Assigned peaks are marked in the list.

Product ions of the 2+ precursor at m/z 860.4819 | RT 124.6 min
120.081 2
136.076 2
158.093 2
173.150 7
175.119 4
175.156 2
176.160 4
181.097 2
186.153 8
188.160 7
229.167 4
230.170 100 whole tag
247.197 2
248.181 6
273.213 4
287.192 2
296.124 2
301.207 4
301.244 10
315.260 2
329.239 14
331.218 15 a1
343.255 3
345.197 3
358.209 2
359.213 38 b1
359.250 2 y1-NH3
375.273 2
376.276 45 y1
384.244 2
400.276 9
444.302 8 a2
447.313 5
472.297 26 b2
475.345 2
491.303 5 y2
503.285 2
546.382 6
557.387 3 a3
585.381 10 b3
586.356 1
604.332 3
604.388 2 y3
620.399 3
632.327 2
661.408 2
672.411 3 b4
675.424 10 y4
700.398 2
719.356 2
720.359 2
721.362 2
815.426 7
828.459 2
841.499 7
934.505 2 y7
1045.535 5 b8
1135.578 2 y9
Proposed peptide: (tmt)-ELISNGSDALDK(tmt)
How sure: almost certain
Other contenders: -
Error: +2.1 ppm
Explained intensity: 64%
Cleavages seen: 9 of 11
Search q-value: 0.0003
Order not shown by the fragments: G6-D8

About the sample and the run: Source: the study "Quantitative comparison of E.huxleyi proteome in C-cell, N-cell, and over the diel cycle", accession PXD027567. Organism(s): Emiliania huxleyi. Proteolysis: trypsin. Acquired on Q Exactive HF with HCD.